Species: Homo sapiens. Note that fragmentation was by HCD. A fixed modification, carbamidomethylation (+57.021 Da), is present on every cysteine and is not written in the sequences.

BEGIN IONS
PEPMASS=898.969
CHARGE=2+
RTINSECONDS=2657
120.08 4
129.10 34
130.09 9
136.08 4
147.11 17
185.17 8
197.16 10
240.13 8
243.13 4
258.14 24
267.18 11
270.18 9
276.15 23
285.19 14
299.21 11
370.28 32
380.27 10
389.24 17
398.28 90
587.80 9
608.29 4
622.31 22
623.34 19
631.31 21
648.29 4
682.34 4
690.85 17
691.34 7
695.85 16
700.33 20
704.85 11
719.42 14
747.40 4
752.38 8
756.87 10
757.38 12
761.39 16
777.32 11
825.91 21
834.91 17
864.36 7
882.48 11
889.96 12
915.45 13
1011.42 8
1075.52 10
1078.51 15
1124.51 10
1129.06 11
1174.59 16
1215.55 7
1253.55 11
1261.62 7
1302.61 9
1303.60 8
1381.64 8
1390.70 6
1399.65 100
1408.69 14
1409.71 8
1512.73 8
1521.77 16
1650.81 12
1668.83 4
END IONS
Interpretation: KGVLPSHYYESFLEK 99%
Intensity explained: 84% | Backbone bonds with an ion: 13 of 14 | From protein: Signal-transducing adaptor protein 2 (STAP2, Q9UGK3) | Species: Homo sapiens | Order taken from the database: G2-V3
Assignments: {"120.08": "imm(F)", "129.10": "y1-H2O", "130.09": "y1-NH3", "136.08": "imm(Y)", "147.11": "y1", "243.13": "int LE", "258.14": "y2-H2O", "267.18": "b3-H2O", "270.18": "int GVL", "276.15": "y2", "285.19": "b3", "370.28": "a4", "380.27": "b4-H2O", "389.24": "y3", "398.28": "b4", "587.80": "b10²⁺", "608.29": "y9²⁺", "622.31": "b11-H2O²⁺", "623.34": "y5", "631.31": "b11²⁺", "695.85": "b12-H2O²⁺", "700.33": "y11²⁺", "704.85": "b12²⁺", "719.42": "b7", "752.38": "y6", "756.87": "y12²⁺", "757.38": "y12²⁺+i", "761.39": "b13²⁺", "777.32": "int PSHYYE", "825.91": "b14²⁺", "834.91": "y14²⁺", "882.48": "b8", "889.96": "prec-H2O²⁺", "915.45": "y7", "1078.51": "y8", "1174.59": "b10", "1215.55": "y9", "1261.62": "b11", "1302.61": "y10", "1381.64": "y11-H2O", "1390.70": "b12-H2O", "1399.65": "y11", "1408.69": "b12", "1512.73": "y12", "1521.77": "b13", "1650.81": "b14", "1668.83": "y14"}